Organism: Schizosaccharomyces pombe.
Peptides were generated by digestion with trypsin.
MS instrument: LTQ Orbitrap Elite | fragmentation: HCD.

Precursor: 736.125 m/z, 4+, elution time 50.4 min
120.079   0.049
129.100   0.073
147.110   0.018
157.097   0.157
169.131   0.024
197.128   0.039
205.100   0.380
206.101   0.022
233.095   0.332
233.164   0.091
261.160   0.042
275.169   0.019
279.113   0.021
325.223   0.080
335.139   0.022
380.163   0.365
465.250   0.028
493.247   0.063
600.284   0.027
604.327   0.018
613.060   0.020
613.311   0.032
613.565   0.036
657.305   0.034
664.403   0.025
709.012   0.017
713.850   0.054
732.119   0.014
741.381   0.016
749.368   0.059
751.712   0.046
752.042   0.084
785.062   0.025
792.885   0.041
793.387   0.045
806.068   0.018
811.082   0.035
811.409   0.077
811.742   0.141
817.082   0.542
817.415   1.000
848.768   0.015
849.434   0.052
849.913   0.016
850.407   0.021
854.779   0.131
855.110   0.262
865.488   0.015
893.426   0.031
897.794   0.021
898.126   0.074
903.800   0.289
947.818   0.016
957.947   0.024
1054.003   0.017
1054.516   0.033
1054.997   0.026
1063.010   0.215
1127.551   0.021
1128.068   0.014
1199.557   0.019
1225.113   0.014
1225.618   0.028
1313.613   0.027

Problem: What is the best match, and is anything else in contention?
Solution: TMFLPVKPLESNSALNSQNEHTEVQK (confidence 0.99)

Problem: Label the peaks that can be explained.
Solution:
y22+++ isotope: 817.415
y22+++: 817.082
a2: 205.100
b3: 380.163
b2: 233.095
y24+++: 903.800
y23+++ isotope: 855.110
y19++: 1063.010
y23+++: 854.779
int FL-CO: 233.164
y20+++ isotope: 752.042
int PVK: 325.223
b4: 493.247
y13++: 749.368
y12++: 713.850
immonium F: 120.079
y20+++: 751.712
y14++ isotope: 793.387
int FL: 261.160
y14++: 792.885
int PV: 197.128
y11++: 657.305
y19-NH3++: 1054.516
y16++: 893.426
y22++ isotope: 1225.618
a4: 465.250
y10++: 600.284
y11: 1313.613
int PVKPLE: 664.403
y17++: 957.947
a2 isotope: 206.101
y2: 275.169
y10: 1199.557
y5: 604.327
y1: 147.110
y19-H2O++: 1054.003
y19+++: 709.012
y6: 741.381
y15++: 849.913
y22++: 1225.113

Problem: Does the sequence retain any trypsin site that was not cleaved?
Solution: Count: 0.